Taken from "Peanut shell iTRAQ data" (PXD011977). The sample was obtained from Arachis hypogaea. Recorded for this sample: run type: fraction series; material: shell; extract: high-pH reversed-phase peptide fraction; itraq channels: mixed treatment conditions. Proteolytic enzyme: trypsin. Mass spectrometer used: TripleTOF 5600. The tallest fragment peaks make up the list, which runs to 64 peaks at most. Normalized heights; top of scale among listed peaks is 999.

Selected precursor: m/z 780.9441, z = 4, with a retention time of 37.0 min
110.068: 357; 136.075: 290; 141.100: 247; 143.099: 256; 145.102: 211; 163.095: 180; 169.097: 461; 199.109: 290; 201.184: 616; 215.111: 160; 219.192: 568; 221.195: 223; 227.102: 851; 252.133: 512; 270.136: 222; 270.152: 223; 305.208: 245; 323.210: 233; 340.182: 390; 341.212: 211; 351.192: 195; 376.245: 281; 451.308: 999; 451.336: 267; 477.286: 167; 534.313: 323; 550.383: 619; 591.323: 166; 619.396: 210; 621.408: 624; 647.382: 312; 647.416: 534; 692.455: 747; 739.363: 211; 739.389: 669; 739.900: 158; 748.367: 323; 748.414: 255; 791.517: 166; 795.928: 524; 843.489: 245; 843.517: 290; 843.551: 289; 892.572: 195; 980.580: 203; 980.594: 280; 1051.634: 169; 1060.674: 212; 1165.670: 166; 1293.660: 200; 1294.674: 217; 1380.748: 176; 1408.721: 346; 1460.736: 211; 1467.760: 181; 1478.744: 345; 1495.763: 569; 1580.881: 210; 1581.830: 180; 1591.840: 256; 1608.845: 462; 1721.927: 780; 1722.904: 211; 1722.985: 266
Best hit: (+304.21)-ATGLPVHANENSIIPEIPATVAAVK(+304.21) (99%)
Mods: an iTRAQ 8-plex tag on the N-terminus and an iTRAQ 8-plex tag on K25
Molecular formula: C126[13C]14H234N36[15N]2O41
Monoisotopic mass: 3119.7804 Da
Precursor mass error: -10.6 ppm
Explained intensity: 50%
Cleavages seen: 19 of 24
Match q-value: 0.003
Measured neutral mass: 3119.747 Da
Termini: one end was not made by the enzyme
Residues whose order the peaks leave open: L4-V6, P15-I17, P18-A19
Fragment annotation: immonium H 110.068; cleaved tag 305.208; internal IPE 340.182; b1 376.245; y1 451.308; b2 477.286; b3 534.313; y2 550.383; y3 621.408; y4 692.455; b12-H2O^2+ 739.389; y5 791.517; b13-H2O^2+ 795.928; b6 843.517; y6 892.572; b7 980.580; b8 1051.634; y8 1060.674; b9 1165.670; b10 1294.674; a11 1380.748; b11 1408.721; b12-NH3 1478.744; b12 1495.763; b13-NH3 1591.840; b13 1608.845; b14 1721.927